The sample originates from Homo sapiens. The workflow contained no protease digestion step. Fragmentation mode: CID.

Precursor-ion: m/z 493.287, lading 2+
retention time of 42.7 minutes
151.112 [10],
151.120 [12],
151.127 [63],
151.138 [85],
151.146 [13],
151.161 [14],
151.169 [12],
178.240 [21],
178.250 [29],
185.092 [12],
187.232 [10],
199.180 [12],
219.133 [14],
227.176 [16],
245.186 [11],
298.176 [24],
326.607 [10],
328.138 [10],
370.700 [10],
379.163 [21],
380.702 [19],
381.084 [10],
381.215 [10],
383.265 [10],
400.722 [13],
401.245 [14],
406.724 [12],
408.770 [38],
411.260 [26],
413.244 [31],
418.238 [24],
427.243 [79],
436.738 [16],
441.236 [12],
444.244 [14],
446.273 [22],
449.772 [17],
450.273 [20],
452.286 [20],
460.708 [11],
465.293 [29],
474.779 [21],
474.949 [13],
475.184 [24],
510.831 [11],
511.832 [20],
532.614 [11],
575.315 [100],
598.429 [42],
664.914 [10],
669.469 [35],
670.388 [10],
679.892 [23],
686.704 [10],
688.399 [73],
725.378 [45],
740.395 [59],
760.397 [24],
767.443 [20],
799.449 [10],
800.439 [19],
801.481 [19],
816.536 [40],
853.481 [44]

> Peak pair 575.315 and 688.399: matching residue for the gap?
The match is leucine or isoleucine (L/I): gap 113.084, residue mass 113.084.

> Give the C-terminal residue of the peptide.
L/I (leucine or isoleucine).

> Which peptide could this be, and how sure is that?
SPLLERASL [99%]

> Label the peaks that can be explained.
575.32	y5
688.40	y6
411.26	b4
298.18	b3
446.27	y4
767.44	b7
801.48	y7
449.77	y8²⁺
219.13	y2
401.25	y7²⁺
185.09	b2
670.39	y6-H2O
383.27	a4

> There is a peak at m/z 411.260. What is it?
The ion at m/z 411.260 is b4, corresponding to the first 4 residues (SPLL), charge 1+.

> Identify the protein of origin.
Serine/threonine-protein kinase MARK2 (MARK2, Q7KZI7), residues 486 to 494.